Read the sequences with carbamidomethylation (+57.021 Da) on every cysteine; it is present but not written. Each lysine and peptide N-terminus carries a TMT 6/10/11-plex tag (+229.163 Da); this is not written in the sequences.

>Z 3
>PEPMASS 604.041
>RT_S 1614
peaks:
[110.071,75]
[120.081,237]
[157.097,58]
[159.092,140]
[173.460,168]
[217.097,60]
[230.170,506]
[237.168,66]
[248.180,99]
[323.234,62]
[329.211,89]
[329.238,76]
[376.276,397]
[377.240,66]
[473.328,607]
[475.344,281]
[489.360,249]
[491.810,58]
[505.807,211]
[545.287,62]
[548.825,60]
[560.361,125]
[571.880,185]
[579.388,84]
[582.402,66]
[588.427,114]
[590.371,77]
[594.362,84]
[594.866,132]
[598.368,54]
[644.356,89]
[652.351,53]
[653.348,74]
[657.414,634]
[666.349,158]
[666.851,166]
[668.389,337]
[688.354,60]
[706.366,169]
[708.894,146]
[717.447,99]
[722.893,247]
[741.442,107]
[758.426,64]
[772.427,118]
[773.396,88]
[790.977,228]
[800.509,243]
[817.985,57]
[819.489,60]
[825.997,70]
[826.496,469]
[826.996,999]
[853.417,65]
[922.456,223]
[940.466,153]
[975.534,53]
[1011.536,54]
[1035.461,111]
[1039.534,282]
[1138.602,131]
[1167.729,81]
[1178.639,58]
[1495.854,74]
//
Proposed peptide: FFEKPIDVK (0.99)
Modified residues: only the fixed ones | Elemental formula: C79[13C]12H143N14[15N]3O20 | Calculated monoisotopic mass: 1809.1009 Da | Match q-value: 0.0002 | Source protein: TBC1 domain family member 8B (TBC1D8B, Q0IIM8) | Organism: Homo sapiens | Observed mass: 1809.101 Da
What each peak is: y1 (376.28), y2 (475.34), y3 (590.37), y5 (800.51), y6(2+) (579.39), y8(2+) (717.45), b1 (377.24), b3 (653.35), b4(2+) (505.81), b7(2+) (668.39), prec-17(3+) (598.37), imm(F) (120.08), whole tag (230.17)

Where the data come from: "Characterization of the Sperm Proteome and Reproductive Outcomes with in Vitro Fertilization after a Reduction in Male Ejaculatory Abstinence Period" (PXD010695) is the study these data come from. Organism(s): Homo sapiens. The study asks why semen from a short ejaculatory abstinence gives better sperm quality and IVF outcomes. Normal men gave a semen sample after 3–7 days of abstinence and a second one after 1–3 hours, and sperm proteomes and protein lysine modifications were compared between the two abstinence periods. Experimental condition: material: sperm from semen; clinical group: normal. Protease for the digest: trypsin. Fragmentation was carried out by HCD, with Orbitrap Fusion as the instrument.